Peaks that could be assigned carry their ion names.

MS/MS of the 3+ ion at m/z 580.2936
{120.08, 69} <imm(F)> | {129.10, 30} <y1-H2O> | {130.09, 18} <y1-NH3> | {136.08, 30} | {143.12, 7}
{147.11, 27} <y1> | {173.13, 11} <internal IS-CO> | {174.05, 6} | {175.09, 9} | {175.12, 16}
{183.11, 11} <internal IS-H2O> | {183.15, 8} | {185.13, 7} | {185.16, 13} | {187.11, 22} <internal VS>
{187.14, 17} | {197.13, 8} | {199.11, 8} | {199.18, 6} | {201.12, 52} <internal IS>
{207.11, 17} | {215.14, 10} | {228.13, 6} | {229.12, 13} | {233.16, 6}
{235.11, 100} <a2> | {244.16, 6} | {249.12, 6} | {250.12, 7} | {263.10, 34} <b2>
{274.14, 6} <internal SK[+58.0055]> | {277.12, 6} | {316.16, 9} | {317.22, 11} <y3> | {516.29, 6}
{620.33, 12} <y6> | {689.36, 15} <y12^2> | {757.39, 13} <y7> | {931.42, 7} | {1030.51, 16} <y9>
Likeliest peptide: DFVSFISK[+58.0055]HSTDGLK 75%
Neutral mass: 1737.859 Da

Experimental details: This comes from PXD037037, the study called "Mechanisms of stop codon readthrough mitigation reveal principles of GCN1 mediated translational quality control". Organisms in this study: Caenorhabditis elegans and Homo sapiens. Digest: trypsin. The instrument was Q Exactive HF, and the fragmentation method was HCD.